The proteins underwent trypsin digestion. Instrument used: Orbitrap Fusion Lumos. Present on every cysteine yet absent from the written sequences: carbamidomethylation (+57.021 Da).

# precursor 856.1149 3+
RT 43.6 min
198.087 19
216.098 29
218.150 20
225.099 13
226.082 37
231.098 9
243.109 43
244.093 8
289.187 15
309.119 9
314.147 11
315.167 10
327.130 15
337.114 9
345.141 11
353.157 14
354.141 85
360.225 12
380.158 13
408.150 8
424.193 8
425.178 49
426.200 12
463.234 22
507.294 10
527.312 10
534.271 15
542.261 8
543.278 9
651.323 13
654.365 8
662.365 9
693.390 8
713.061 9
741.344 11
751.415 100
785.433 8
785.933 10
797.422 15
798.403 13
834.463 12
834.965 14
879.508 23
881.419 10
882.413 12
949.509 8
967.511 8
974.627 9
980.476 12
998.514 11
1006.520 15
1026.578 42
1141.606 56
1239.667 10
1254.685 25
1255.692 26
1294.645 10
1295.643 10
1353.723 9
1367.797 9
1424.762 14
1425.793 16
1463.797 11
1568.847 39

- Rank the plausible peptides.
  QNQALNTEVGSGLIDFKPFFAAAK
Posterior probability: 99%

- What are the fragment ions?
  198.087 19 [internal-NT-H2O]
216.098 29 [internal-NT]
218.150 20 [y2]
225.099 13 [b2-H2O]
226.082 37 [b2-NH3]
231.098 9 [internal-TE]
243.109 43 [b2]
244.093 8 [?]
289.187 15 [y3]
309.119 9 [?]
314.147 11 [internal-NQA]
315.167 10 [internal-GSGL]
327.130 15 [internal-NTE-H2O]
337.114 9 [?]
345.141 11 [internal-NTE]
353.157 14 [b3-H2O]
354.141 85 [b3-NH3]
360.225 12 [y4]
380.158 13 [?]
408.150 8 [?]
424.193 8 [b4-H2O]
425.178 49 [b4-NH3]
426.200 12 [?]
463.234 22 [internal-PFFA]
507.294 10 [y5]
527.312 10 [?]
534.271 15 [internal-PFFAA]
542.261 8 [?]
543.278 9 [?]
651.323 13 [b6-H2O]
654.365 8 [y6]
662.365 9 [?]
693.390 8 [?]
713.061 9 [?]
741.344 11 [?]
751.415 100 [y7]
785.433 8 [?]
785.933 10 [?]
797.422 15 [?]
798.403 13 [?]
834.463 12 [y16++]
834.965 14 [y16++ 13C]
879.508 23 [y8]
881.419 10 [b8-H2O]
882.413 12 [?]
949.509 8 [y18++]
967.511 8 [?]
974.627 9 [?]
980.476 12 [b9-H2O]
998.514 11 [?]
1006.520 15 [y19++]
1026.578 42 [y9]
1141.606 56 [y10]
1239.667 10 [?]
1254.685 25 [y11]
1255.692 26 [y11 13C]
1294.645 10 [b13-H2O]
1295.643 10 [b13-H2O 13C]
1353.723 9 [?]
1367.797 9 [?]
1424.762 14 [?]
1425.793 16 [?]
1463.797 11 [?]
1568.847 39 [y15]

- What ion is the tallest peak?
  What appears at m/z 751.415 is y7, namely the last 7 residues (PFFAAAK), charge 1+.

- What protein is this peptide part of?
  Xylose isomerase domain protein TIM barrel (Fjoh_2188, A5FHW1), residues 232 to 255.

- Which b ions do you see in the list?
  b2.